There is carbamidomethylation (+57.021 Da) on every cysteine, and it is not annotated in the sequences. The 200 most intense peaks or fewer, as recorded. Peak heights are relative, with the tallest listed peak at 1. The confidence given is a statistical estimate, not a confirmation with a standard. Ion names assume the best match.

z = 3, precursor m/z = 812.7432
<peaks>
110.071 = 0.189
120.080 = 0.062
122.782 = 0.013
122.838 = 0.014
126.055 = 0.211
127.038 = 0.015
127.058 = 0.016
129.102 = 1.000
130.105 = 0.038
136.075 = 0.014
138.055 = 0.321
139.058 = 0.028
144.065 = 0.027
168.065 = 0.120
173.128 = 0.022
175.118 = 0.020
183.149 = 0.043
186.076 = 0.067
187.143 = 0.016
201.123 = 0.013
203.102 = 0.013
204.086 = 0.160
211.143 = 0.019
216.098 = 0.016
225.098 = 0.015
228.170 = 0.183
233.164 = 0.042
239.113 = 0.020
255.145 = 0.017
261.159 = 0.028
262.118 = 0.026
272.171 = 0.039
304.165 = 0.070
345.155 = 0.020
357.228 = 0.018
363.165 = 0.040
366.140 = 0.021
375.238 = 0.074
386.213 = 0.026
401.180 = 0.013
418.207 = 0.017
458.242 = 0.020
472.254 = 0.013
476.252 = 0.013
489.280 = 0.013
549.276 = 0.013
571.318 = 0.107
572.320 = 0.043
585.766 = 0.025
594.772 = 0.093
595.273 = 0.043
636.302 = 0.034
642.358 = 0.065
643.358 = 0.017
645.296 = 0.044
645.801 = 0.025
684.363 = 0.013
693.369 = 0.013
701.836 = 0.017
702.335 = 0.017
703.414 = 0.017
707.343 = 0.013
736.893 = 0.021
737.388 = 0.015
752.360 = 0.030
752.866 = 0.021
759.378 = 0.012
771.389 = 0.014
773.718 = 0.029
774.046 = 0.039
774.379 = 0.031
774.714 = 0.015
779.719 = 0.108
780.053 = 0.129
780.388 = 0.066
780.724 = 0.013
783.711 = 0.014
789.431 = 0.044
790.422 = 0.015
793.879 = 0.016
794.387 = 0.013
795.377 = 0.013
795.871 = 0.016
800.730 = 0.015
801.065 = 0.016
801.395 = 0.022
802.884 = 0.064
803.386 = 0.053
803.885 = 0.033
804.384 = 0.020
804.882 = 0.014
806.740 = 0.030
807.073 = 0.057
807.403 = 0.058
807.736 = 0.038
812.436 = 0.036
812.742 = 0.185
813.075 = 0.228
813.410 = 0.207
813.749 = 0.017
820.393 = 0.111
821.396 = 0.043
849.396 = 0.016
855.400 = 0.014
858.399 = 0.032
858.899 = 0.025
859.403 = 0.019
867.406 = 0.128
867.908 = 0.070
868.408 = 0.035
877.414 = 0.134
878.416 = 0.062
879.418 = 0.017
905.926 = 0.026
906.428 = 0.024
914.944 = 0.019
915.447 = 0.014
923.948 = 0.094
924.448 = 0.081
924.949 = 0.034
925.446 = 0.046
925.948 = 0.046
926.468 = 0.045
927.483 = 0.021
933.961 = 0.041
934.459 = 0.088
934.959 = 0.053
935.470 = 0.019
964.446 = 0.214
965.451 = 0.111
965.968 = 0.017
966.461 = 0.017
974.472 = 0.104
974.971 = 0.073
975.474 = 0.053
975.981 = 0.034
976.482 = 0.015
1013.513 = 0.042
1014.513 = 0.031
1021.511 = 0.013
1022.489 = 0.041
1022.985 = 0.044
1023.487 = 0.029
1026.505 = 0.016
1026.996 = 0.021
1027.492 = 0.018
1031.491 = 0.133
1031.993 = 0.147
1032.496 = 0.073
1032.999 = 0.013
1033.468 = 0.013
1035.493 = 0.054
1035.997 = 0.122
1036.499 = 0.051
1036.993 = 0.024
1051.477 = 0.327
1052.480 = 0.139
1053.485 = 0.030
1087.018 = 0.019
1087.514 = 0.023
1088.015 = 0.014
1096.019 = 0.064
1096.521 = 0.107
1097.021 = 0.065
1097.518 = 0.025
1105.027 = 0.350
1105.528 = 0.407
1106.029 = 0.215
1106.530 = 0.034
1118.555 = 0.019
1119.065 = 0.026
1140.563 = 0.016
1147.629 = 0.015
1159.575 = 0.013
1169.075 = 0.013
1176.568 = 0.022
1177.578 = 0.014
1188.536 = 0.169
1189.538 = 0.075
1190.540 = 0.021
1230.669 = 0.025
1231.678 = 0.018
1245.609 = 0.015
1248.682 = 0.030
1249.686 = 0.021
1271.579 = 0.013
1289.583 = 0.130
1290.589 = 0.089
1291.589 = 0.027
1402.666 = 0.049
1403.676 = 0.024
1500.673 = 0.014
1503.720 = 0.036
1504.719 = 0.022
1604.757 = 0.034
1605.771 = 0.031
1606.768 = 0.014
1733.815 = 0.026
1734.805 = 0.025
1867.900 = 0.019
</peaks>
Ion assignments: y1 +R = 175.118; y2 +P = 272.171; y4 +GG = 386.213; y5 +Y = 549.276; y6 +S = 636.302; y7 +A = 707.343; y8 +P(ox) = 820.393; y9 +G = 877.414; y10 +S = 964.446; y11 +S = 1051.477; y12 +H = 1188.536; y12(2+) = 594.772; y13 +T = 1289.583; y13(2+) = 645.296; y14 +L = 1402.666; y14(2+) = 701.836; y15 +T = 1503.720; y15(2+) = 752.360; y16 +T = 1604.757; y16(2+) = 802.884; y17 +E = 1733.815; y17(2+) = 867.406; y18(2+) +I = 923.948; y19(2+) +T = 974.472; y20(2+) +N = 1031.491; y21(2+) +F = 1105.027; y22(2+) +K = 1169.075; y22(3+) = 779.719; b2 +VK = 228.170; b3 +F = 375.238; b4 +N = 489.280; b6 +TI = 703.414; b10 = 1147.629; b11 +T = 1248.682; b12(2+) +H = 693.369; b13(2+) +S = 736.893; y2-NH3 = 255.145; y11-H2O = 1033.468; y12-H2O(2+) = 585.766; y13-H2O = 1271.579; y16-H2O(2+) = 793.879; y17-H2O(2+) = 858.399; y18-H2O(2+) = 914.944; y20-H2O(2+) = 1022.489; y21-H2O(2+) = 1096.019; y21-NH3(2+) = 1096.521; b2-NH3 = 211.143; b3-H2O = 357.228; b4-NH3 = 472.254; b11-H2O = 1230.669; b12-H2O(2+) = 684.363; precursor-H2O(3+) = 806.740; precursor-NH3(3+) = 807.073; precursor(3+) = 812.742; TT internal = 203.102; NT internal = 216.098; HS internal = 225.098; TH internal = 239.113; FN internal = 262.118; FNT-H2O internal = 345.155; FNT internal = 363.165; FNTI internal = 476.252; H immonium = 110.071; F immonium = 120.080; Y immonium = 136.075; y12(2+) 13C = 595.273; y13(2+) 13C = 645.801; y14(2+) 13C = 702.335; b13(2+) 13C = 737.388; y15(2+) 13C = 752.866; y22(3+) 13C = 780.053; y22(3+) 13C2 = 780.388; y22(3+) 13C3 = 780.724; y16-H2O(2+) 13C = 794.387; y16(2+) 13C = 803.386; y16(2+) 13C2 = 803.885; y16(2+) 13C3 = 804.384; precursor-NH3(3+) 13C = 807.403; precursor-NH3(3+) 13C2 = 807.736; precursor(3+) 13C = 813.075; precursor(3+) 13C2 = 813.410; precursor(3+) 13C3 = 813.749; y8 13C = 821.396; y17-H2O(2+) 13C = 858.899; y17-H2O(2+) 13C2 = 859.403; y17(2+) 13C = 867.908; y17(2+) 13C2 = 868.408; y9 13C = 878.416; y9 13C2 = 879.418; y18-H2O(2+) 13C = 915.447; y18(2+) 13C = 924.448; y18(2+) 13C2 = 924.949; y18(2+) 13C3 = 925.446; y10 13C = 965.451; y10 13C2 = 966.461; y19(2+) 13C = 974.971; y19(2+) 13C2 = 975.474; y19(2+) 13C3 = 975.981; y20-H2O(2+) 13C = 1022.985; y20-H2O(2+) 13C2 = 1023.487; y20(2+) 13C = 1031.993; y20(2+) 13C2 = 1032.496; y20(2+) 13C3 = 1032.999; y11 13C = 1052.480; y11 13C2 = 1053.485; y21-NH3(2+) 13C = 1097.021; y21-NH3(2+) 13C2 = 1097.518; y21(2+) 13C = 1105.528; y21(2+) 13C2 = 1106.029; y21(2+) 13C3 = 1106.530; y12 13C = 1189.538; y12 13C2 = 1190.540; b11-H2O 13C = 1231.678; b11 13C = 1249.686; y13 13C = 1290.589; y13 13C2 = 1291.589; y14 13C = 1403.676; y15 13C = 1504.719; y16 13C = 1605.771; y16 13C2 = 1606.768; y17 13C = 1734.805
Shortlist:
1. VKFNTIETTLTHSSGP(ox)ASYGGPR (favoured, 70%)
2. anything else (outside chance, 30%)
Precursor neutral mass: 2435.208 Da

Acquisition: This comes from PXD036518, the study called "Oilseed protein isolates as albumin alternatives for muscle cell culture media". Sample conditions: organism: Brassica napus; material: rapeseed protein isolate; extract: alkaline extraction, acid precipitation, soluble at pH 7.2, ultrafiltration 3 kDa. Cleavage enzyme: trypsin. Data were collected with HCD fragmentation on Orbitrap Exploris 480.